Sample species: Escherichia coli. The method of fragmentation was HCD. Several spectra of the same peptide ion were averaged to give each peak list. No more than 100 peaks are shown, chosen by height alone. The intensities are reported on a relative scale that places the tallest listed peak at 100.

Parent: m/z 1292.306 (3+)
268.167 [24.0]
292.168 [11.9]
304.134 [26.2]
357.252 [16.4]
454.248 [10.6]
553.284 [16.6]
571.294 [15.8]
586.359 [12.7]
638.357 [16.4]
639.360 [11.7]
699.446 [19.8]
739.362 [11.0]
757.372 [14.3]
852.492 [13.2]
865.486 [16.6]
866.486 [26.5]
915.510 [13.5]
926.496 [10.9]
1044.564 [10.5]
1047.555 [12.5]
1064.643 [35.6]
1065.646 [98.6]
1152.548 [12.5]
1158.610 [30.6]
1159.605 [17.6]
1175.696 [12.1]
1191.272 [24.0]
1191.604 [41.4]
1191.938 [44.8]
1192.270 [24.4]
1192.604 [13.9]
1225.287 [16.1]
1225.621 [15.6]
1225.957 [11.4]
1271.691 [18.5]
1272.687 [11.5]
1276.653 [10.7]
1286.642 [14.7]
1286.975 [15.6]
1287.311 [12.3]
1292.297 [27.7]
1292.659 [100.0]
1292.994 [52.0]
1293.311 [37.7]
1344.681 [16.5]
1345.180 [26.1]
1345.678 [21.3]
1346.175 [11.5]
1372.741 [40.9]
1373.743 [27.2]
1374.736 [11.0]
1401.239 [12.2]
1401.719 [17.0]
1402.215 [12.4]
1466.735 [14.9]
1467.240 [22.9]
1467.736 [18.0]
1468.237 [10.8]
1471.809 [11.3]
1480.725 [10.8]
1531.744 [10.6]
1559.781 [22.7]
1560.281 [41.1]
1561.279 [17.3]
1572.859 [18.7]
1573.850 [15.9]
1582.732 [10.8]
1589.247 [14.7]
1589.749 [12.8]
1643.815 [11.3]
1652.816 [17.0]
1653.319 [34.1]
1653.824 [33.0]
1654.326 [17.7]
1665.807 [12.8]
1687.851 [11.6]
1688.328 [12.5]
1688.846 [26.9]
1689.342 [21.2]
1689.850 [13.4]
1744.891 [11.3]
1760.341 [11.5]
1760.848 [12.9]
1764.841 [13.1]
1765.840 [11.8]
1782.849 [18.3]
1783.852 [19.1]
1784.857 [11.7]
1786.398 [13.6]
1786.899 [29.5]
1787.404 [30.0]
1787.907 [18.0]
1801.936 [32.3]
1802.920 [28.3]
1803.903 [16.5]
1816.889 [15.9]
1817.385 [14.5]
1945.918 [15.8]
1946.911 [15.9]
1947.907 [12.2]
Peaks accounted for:
- 268.167: int PVA
- 292.168: int YK
- 304.134: b3
- 357.252: y3
- 454.248: int PVAW
- 553.284: b6-H2O
- 571.294: b6
- 586.359: y5
- 699.446: y6
- 739.362: b7-H2O
- 757.372: b7
- 915.510: y8
- 1044.564: y9
- 1158.610: y10
- 1159.605: y10 13C
- 1191.272: y31^3
- 1191.604: y31^3 13C
- 1191.938: y31^3 13C2
- 1192.270: y31^3 13C3
- 1271.691: y11
- 1272.687: y11 13C
- 1286.642: precursor-NH3^3
- 1286.975: precursor-NH3^3 13C
- 1287.311: precursor-NH3^3 13C2
- 1292.297: precursor^3
- 1344.681: y24^2
- 1345.180: y24^2 13C
- 1345.678: y24^2 13C2
- 1346.175: y24^2 13C3
- 1372.741: y12
- 1373.743: y12 13C
- 1374.736: y12 13C2
- 1401.239: y25^2
- 1401.719: y25^2 13C
- 1402.215: y25^2 13C2
- 1466.735: y26^2
- 1467.240: y26^2 13C
- 1467.736: y26^2 13C2
- 1468.237: y26^2 13C3
- 1471.809: y13
- 1480.725: b26^2
- 1559.781: y27^2
- 1560.281: y27^2 13C
- 1572.859: y14
- 1573.850: y14 13C
- 1582.732: b13
- 1643.815: y28-H2O^2
- 1652.816: y28^2
- 1653.319: y28^2 13C
- 1653.824: y28^2 13C2
- 1654.326: y28^2 13C3
- 1688.328: y29^2
- 1688.846: y29^2 13C
- 1689.342: y29^2 13C2
- 1689.850: y29^2 13C3
- 1744.891: y16
- 1764.841: b15-H2O
- 1765.840: b15-H2O 13C
- 1782.849: b15
- 1783.852: b15 13C
- 1784.857: b15 13C2
- 1786.398: y31^2
- 1786.899: y31^2 13C
- 1787.404: y31^2 13C2
- 1787.907: y31^2 13C3
- 1801.936: y17
- 1802.920: y17 13C
- 1803.903: y17 13C2
- 1945.918: b16
- 1946.911: b16 13C
- 1947.907: b16 13C2
Peptide: AMTPVAWWMLHEETVYKGGDTVTLNETDLTQIPK, 99%
Modified residues: none
Calculated mass: 3873.8957 Da
Explained intensity: 67%
Cleavages seen: 22 of 33
Protein match: Acid stress chaperone HdeB (hdeB, P0AET2)
Species: Escherichia coli
Residues the ladder does not order: A1-T3, P4-V5, H11-E13, T14-V15, G19-D20, T27-D28, T30-Q31, I32-K34